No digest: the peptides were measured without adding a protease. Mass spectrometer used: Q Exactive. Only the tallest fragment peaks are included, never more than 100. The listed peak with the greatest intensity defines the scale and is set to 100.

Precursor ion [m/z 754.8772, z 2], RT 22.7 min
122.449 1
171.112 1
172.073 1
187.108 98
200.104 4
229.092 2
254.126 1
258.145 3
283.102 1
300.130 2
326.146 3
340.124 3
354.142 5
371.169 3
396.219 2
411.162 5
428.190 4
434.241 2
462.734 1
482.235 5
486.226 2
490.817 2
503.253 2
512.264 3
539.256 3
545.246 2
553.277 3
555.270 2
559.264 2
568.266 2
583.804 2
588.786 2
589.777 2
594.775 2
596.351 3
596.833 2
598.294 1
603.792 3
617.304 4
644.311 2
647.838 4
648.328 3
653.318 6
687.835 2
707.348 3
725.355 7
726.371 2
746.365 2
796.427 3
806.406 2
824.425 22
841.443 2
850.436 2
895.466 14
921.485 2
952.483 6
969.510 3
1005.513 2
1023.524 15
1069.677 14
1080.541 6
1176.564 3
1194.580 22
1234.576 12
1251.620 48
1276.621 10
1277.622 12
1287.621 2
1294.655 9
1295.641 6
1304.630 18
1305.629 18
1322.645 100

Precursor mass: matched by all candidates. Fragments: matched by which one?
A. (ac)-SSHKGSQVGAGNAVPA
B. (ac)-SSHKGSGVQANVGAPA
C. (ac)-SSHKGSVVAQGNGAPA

Choose C, (ac)-SSHKGSVVAQGNGAPA.

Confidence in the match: highly likely, 95%
Fragment assignments:
  187.108 y_2
  258.145 y_3
  486.226 y_6
  354.142 b_3
  482.235 b_4
  539.256 b_5
  725.355 b_7
  824.425 b_8
  895.466 b_9
  1023.524 b_10
  512.264 b_10 2+
  1080.541 b_11
  1194.580 b_12
  1322.645 b_14
  952.483 y_11-H2O
  707.348 b_7-H2O
  1005.513 b_10-H2O
  503.253 b_10-H2O 2+
  1176.564 b_12-H2O
  588.786 b_12-H2O 2+
  1234.576 b_13-NH3
  617.304 b_13-H2O 2+
  1304.630 b_14-H2O
  1305.629 b_14-NH3
  653.318 b_14-NH3 2+
  326.146 a_3
  796.427 a_8
  1294.655 a_14
  746.365 prec-NH3 2+
  171.112 int(VA)
  172.073 int(GN)
  200.104 int(AQ)
  229.092 int(GNG)
  300.130 int(QGN)
  371.169 int(AQGN)